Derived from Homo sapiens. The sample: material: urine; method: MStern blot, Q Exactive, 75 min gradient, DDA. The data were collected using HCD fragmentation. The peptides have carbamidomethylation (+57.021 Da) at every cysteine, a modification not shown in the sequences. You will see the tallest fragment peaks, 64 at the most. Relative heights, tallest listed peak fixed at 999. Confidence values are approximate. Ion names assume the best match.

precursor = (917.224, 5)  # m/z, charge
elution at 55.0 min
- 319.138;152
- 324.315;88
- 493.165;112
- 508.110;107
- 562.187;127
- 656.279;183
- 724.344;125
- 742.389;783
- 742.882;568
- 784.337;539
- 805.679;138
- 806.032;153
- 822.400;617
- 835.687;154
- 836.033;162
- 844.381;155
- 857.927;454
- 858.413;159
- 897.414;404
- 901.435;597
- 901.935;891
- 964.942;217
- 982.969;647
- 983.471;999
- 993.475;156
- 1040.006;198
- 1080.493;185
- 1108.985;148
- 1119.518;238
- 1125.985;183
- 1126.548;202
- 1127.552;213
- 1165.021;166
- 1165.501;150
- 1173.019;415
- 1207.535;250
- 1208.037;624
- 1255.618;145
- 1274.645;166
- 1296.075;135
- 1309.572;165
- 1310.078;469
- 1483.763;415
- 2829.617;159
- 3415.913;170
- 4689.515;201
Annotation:
b3+ 319.138
y5+ 656.279
y12++ 742.389
y6+ 784.337
y13++ 822.400
b23+++ 835.687
y14++ 857.927
y7+ 897.414
y15++ 901.435
y15++ M+1 901.935
b17++ 964.942
y16++ 982.969
y16++ M+1 983.471
b20++ 1080.493
b21++ 1108.985
y18++ 1119.518
y9+ 1126.548
y9+ M+1 1127.552
b22++ 1173.019
b12+ 1255.618
b24++ 1309.572
b24++ M+1 1310.078
y12+ 1483.763
First choice: GNFLTGLGHRSDHYNCVSSGGQCLYSACPIFTKIQGTCYR - 90%
Modified residues: only the fixed ones | Molecular formula: C196H297N59O61S4 | Monoisotopic mass: 4581.0835 Da | Cleavages seen: 16 of 39 | Protein match: Beta-defensin 1 (DEFB1, P60022) | Position in protein: 22-61 | Precursor neutral mass: 4581.084 Da | Order taken from the database: G1-F3, L4-D12, H13-V17, S18-G20, P29-F31, T32-K33, G36-R40